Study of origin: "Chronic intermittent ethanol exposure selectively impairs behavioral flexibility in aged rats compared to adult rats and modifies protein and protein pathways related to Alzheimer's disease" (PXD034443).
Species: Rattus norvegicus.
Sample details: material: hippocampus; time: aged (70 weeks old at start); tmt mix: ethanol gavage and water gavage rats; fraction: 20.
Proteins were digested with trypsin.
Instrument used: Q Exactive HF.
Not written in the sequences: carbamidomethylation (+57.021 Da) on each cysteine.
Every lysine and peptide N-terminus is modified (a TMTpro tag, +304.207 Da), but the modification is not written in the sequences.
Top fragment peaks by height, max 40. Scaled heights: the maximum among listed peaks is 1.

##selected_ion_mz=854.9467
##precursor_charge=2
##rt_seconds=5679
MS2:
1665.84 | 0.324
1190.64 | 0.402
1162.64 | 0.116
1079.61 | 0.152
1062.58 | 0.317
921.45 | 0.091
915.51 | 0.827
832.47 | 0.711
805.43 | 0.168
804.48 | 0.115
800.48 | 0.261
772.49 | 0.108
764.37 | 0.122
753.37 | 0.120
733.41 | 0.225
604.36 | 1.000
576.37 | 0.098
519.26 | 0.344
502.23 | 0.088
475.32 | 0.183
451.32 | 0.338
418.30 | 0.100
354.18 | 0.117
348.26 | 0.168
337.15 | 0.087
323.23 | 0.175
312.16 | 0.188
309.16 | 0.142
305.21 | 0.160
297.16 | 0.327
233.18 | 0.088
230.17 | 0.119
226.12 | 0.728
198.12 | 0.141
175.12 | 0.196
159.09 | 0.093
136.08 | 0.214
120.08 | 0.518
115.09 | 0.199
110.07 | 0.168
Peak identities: y5 at 519.26 | b2 at 475.32 | b3 at 604.36 | b5 at 800.48 | b6 at 915.51 | b7 at 1062.58 | b8 at 1190.64 | y5-NH3 at 502.23 | a3 at 576.37 | a5 at 772.49 | a8 at 1162.64 | QP-CO internal at 198.12 | QP internal at 226.12 | PQA internal at 297.16 | PVD internal at 312.16 | QPQ internal at 354.18 | imm F at 120.08 | whole tag at 305.21
Interpretation: GLEPVDFQPQAGF
Probability correct: 98%
Runners-up: none in contention
Modified residues: only the fixed ones
Formula: C73[13C]7H118N16[15N]2O23
Calculated mass: 1707.8793 Da
Precursor mass error: -0.3 ppm
Share of listed intensity explained: 59%
Precursor neutral mass: 1707.879 Da
Termini: one end was not made by the enzyme
Residues whose order the peaks leave open: G1-L2, P4-V5, P9-F13